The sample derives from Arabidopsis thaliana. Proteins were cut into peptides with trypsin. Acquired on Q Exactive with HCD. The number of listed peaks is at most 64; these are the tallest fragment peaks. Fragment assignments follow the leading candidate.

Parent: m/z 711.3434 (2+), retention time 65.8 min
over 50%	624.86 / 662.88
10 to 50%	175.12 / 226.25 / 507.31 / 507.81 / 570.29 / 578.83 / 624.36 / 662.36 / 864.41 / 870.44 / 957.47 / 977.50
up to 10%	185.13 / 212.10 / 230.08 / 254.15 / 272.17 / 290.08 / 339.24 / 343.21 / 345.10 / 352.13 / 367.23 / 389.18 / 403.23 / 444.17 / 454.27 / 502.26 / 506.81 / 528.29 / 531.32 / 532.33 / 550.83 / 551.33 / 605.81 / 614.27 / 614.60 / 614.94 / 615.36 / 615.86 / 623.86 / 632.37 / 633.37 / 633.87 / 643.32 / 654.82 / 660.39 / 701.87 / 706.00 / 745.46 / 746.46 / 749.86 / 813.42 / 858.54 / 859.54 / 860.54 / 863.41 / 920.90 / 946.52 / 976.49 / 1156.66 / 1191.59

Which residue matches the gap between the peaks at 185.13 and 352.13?
Difference 167.00, in line with serine (S) with phosphorylation (residue mass 167.00).

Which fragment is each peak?
175.12 y1, 185.13 b2, 254.15 b3-H3PO4, 272.17 y2, 343.21 y3, 352.13 b3, 367.23 b4-H3PO4, 454.27 b5-H3PO4, 528.29 y5, 570.29 y12-H3PO4²⁺, 605.81 y13-H3PO4²⁺, 643.32 y6, 662.36 precursor-H3PO4²⁺, 813.42 y8, 870.44 y9, 957.47 y10

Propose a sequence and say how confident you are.
LAS[Phospho]ISGGLDGQAPR
Probability correct: 99%